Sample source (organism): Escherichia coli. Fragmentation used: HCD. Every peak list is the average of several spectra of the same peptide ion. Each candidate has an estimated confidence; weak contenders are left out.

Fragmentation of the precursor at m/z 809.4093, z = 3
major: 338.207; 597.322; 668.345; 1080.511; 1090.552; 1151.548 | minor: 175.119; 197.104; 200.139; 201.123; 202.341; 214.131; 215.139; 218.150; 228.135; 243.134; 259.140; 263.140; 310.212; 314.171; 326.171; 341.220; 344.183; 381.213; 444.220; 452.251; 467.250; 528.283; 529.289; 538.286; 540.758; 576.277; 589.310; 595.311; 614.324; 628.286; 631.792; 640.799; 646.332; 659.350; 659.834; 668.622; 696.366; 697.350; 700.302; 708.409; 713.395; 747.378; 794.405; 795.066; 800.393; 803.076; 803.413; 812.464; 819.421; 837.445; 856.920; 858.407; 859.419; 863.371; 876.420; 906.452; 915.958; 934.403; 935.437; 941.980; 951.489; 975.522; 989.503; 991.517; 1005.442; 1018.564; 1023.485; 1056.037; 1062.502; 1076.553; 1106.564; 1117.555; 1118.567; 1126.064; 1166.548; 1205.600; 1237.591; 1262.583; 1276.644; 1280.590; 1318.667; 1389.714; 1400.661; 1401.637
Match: GRTEVAVVYDPMR(+0.98)NELFTATR
Assignment confidence: 95%
Modifications: citrullination on R13
Intensity explained: 25%
From protein: Nus factor SuhB (suhB, P0ADG4)
Peak assignments:
  175.12 y(1)
  197.10 b(2)-NH3
  214.13 b(2)
  259.14 y(2)-NH3
  263.14 b(5)-H2O++
  444.22 b(4)
  467.25 y(8)-H2O++
  595.31 y(5)
  614.32 b(6)
  659.83 b(12)++
  696.37 b(7)-NH3
  708.41 y(6)
  713.40 b(7)
  803.41 prec-H2O+++
  812.46 b(8)
  837.45 y(7)
  951.49 y(8)
  975.52 b(9)
  1090.55 b(10)
  1117.56 b(20)-H2O++